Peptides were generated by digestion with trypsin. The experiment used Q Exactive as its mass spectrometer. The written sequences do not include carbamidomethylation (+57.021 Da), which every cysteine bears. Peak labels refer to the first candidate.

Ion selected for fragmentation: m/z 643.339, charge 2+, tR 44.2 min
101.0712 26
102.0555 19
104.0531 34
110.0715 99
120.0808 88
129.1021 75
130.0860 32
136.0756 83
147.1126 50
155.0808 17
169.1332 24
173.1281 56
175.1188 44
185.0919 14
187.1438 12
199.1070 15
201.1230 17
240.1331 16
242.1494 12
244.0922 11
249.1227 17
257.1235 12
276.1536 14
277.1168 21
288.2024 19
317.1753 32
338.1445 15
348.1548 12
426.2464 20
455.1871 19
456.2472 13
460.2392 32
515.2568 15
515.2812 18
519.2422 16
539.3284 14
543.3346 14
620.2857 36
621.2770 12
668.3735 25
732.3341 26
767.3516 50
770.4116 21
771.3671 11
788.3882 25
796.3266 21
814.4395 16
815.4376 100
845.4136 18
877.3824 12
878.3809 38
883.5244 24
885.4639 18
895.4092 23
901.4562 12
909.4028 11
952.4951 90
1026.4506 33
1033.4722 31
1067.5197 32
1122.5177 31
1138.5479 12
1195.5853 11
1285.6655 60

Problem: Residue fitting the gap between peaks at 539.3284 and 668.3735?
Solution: Delta = 129.0451; match: glutamate (E) (residue mass 129.0426).

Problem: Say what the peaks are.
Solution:
m/z 102.06: E immonium
m/z 110.07: H immonium
m/z 120.08: F immonium
m/z 136.08: Y immonium
m/z 175.12: y1
m/z 426.25: y4
m/z 539.33: y5
m/z 668.37: y6
m/z 815.44: y7
m/z 952.50: y8
m/z 1285.67: precursor

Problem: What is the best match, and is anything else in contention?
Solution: LGYHFELPGPR (99%)
Probable co-eluting peptide: QKFETPGIMQFTNEEK (3+), giving y1 147.11, y2 276.15, y4 519.24, y5 620.29, y6 767.35, b7 788.39, y7 895.41, y8 1026.45